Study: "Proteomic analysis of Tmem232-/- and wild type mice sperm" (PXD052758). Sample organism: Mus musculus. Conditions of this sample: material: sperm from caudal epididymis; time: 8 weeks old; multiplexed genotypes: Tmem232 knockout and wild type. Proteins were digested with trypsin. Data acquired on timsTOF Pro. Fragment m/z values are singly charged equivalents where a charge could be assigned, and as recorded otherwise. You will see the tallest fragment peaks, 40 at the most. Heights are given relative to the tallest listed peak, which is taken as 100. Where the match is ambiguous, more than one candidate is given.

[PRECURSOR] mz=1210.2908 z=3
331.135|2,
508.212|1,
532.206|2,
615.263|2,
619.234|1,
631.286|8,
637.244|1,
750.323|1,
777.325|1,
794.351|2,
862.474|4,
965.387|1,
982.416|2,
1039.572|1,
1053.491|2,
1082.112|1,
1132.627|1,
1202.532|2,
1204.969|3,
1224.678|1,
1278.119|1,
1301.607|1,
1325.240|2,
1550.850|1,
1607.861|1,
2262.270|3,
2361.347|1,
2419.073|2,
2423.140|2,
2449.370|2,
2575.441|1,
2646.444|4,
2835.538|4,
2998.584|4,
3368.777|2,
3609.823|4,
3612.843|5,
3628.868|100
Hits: {"C(cam)VASNVYGMAQSVVNLSVHGPPTVSVLPEGPVHVK": "90%"}
Modifications: carbamidomethylation on C1 | Chemical formula: C160H258N44O48S2 | Theoretical neutral mass: 3627.8542 Da | Precursor error: -1.0 ppm | Backbone bonds with an ion: 9 of 34 | Protein: Basement membrane-specific heparan sulfate proteoglycan core protein (Hspg2, Q05793) | Protein positions: 2413-2447 | Species: Mus musculus
Peak assignments:
331.135|2 "?",
508.212|1 "?",
532.206|2 "?",
615.263|2 "?",
619.234|1 "?",
631.286|8 "b6",
637.244|1 "?",
750.323|1 "?",
777.325|1 "b7-NH3",
794.351|2 "b7",
862.474|4 "y8",
965.387|1 "b9-NH3",
982.416|2 "b9",
1039.572|1 "?",
1053.491|2 "?",
1082.112|1 "y21(2+)",
1132.627|1 "?",
1202.532|2 "?",
1204.969|3 "?",
1224.678|1 "y24(2+)",
1278.119|1 "b25(2+)",
1301.607|1 "?",
1325.240|2 "?",
1550.850|1 "?",
1607.861|1 "?",
2262.270|3 "y22",
2361.347|1 "y23",
2419.073|2 "?",
2423.140|2 "?",
2449.370|2 "?",
2575.441|1 "?",
2646.444|4 "?",
2835.538|4 "y28",
2998.584|4 "y29",
3368.777|2 "?",
3609.823|4 "?",
3612.843|5 "?",
3628.868|100 "precursor"